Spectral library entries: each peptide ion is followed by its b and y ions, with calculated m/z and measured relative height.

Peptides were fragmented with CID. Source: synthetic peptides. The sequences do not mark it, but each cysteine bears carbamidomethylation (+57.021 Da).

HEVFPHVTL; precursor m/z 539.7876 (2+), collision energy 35
233.15 48 [y2]; 235.14 15 [y4^2]; 257.13 1 [b4^2]; 267.11 83 [b2]; 305.65 1 [b5^2]; 332.22 16 [y3]; 357.20 1 [y6^2]; 366.18 35 [b3];
374.18 1000 [b6^2]; 423.72 637 [b7^2]; 469.28 15 [y4]; 471.26 1 [y8^2]; 474.24 561 [b8^2]; 513.25 75 [b4]; 566.33 76 [y5]; 610.30 62 [b5];
713.40 42 [y6]; 747.36 152 [b6]; 812.47 93 [y7]; 846.43 82 [b7]; 941.51 43 [y8]; 947.47 3 [b8]

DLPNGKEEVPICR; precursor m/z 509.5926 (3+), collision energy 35
168.08 3 [y2^2]; 175.12 57 [y1]; 224.62 8 [y3^2]; 229.12 179 [b2]; 273.15 603 [y4^2]; 313.17 8 [b6^2]; 322.68 32 [y5^2]; 326.17 14 [b3];
335.15 57 [y2]; 377.69 78 [b7^2]; 387.20 37 [y6^2]; 440.21 25 [b4]; 442.21 230 [b8^2]; 448.23 146 [y3]; 451.72 110 [y7^2]; 491.75 1000 [b9^2];
497.24 643 [b5]; 540.27 43 [b10^2]; 544.28 42 [y9^2]; 545.29 919 [y4]; 596.81 16 [b11^2]; 601.30 77 [y10^2]; 625.33 22 [b6]; 644.35 57 [y5];
649.83 970 [y11^2]; 676.83 34 [b12^2]; 706.37 20 [y12^2]; 754.37 42 [b7]; 773.40 19 [y6]; 883.42 126 [b8]; 902.44 1 [y7]; 982.48 218 [b9];
1079.54 1 [b10]; 1192.62 2 [b11]

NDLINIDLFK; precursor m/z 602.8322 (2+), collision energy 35
230.08 143 [b2]; 294.18 45 [y2]; 318.19 1 [y5^2]; 343.16 710 [b3]; 375.21 1 [y6^2]; 407.27 45 [y3]; 431.76 6 [y7^2]; 456.25 302 [b4];
488.30 28 [y8^2]; 522.29 203 [y4]; 545.81 17 [y9^2]; 570.29 45 [b5]; 635.38 100 [y5]; 683.37 91 [b6]; 749.42 1000 [y6]; 798.40 31 [b7];
862.50 757 [y7]; 911.48 31 [b8]; 975.59 297 [y8]; 1058.55 43 [b9]; 1090.61 7 [y9]

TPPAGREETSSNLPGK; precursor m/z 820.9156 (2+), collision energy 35
296.16 5 [b3]; 301.19 427 [y3]; 367.20 14 [b4]; 402.22 5 [y8^2]; 414.27 44 [y4]; 419.71 7 [b8^2]; 424.22 5 [b5]; 470.23 4 [b9^2];
528.31 39 [y5]; 531.26 9 [y10^2]; 557.26 12 [b11^2]; 580.32 15 [b6]; 614.28 62 [b12^2]; 615.35 42 [y6]; 637.82 14 [y12^2]; 670.83 113 [b13^2];
673.34 3 [y13^2]; 702.38 46 [y7]; 709.36 39 [b7]; 719.35 42 [b14^2]; 721.87 347 [y14^2]; 747.86 36 [b15^2]; 770.39 153 [y15^2]; 803.43 434 [y8];
838.41 111 [b8]; 932.47 34 [y9]; 939.45 38 [b9]; 1026.49 29 [b10]; 1061.51 22 [y10]; 1113.52 42 [b11]; 1217.61 3 [y11]; 1227.56 115 [b12];
1274.63 14 [y12]; 1340.64 1000 [b13]; 1345.67 54 [y13]; 1442.72 74 [y14]; 1494.72 12 [b15]

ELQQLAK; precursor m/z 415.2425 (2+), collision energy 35
147.11 703 [y1]; 218.15 719 [y2]; 230.15 1 [y4^2]; 243.13 67 [b2]; 294.18 283 [y5^2]; 331.23 532 [y3]; 350.72 11 [y6^2]; 371.19 25 [b3];
459.29 1000 [y4]; 499.25 6 [b4]; 587.35 245 [y5]; 612.34 30 [b5]; 683.37 66 [b6]; 700.44 2 [y6]

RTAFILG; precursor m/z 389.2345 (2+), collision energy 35
189.12 97 [y2]; 258.16 2 [b2]; 295.18 9 [b5^2]; 302.21 6 [y3]; 329.19 2 [b3]; 351.72 1000 [b6^2]; 449.28 1 [y4]; 476.26 9 [b4];
520.31 1 [y5]; 589.35 305 [b5]; 702.43 8 [b6]

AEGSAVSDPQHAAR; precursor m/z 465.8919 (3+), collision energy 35
159.10 7 [y3^2]; 175.12 16 [y1]; 201.09 876 [b2]; 227.63 26 [y4^2]; 246.16 17 [y2]; 258.11 113 [b3]; 317.19 53 [y3]; 340.19 1000 [y6^2];
345.14 142 [b4]; 416.18 191 [b5]; 454.25 992 [y4]; 490.75 934 [y9^2]; 515.25 151 [b6]; 526.27 750 [y10^2]; 540.24 12 [b11^2]; 569.78 340 [y11^2];
582.31 20 [y5]; 602.28 35 [b7]; 611.28 16 [b13^2]; 662.82 264 [y13^2]; 679.36 99 [y6]; 717.30 144 [b8]; 794.39 17 [y7]; 814.36 1 [b9];
881.42 43 [y8]; 942.42 1 [b10]; 980.49 4 [y9]